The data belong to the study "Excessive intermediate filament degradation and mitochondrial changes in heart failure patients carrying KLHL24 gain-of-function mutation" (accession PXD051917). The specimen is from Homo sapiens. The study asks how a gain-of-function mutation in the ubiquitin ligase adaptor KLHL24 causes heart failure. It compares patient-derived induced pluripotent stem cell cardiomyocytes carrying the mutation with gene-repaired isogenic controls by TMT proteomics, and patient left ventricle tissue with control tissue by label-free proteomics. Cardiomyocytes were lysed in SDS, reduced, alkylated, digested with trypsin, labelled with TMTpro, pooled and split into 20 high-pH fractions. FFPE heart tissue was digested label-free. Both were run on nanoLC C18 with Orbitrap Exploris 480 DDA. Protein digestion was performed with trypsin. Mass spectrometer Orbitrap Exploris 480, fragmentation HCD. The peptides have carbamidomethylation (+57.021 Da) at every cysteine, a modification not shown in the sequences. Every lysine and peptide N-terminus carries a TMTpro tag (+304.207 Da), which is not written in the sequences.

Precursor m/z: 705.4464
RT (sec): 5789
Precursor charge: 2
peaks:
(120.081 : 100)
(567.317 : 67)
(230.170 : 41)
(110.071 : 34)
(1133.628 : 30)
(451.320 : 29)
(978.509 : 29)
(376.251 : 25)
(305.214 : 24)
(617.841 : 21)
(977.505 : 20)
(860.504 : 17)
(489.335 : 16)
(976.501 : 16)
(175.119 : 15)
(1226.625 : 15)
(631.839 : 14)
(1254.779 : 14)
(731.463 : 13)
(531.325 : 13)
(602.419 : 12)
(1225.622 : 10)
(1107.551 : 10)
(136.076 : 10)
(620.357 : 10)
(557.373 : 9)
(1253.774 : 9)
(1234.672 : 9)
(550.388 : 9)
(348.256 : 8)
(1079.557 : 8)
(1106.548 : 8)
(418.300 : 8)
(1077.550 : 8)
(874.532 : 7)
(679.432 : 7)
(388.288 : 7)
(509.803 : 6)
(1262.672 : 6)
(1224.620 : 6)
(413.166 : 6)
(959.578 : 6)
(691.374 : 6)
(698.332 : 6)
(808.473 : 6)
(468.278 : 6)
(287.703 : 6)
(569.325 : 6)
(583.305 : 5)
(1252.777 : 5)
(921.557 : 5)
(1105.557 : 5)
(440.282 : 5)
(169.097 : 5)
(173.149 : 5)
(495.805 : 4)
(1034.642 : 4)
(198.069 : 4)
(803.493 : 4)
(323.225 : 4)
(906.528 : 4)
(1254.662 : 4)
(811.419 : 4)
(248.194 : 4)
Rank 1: ALLEEVK
Confidence in the match: 99%
Modified residues: only the fixed ones
Organism: Homo sapiens
Measured neutral mass: 1408.878 Da
Order not fixed by the main ion series: none
Fragment ions: y1 +K 451.32; y2 +V 550.39; y3 +E 679.43; y4 +E 808.47; y5 +L 921.56; y6 +L 1034.64; b1 +A 376.25; b2 +L 489.34; b3 +L 602.42; b4 +E 731.46; b5 +E 860.50; b6 +V 959.58; a1 348.26; cleaved tag 305.21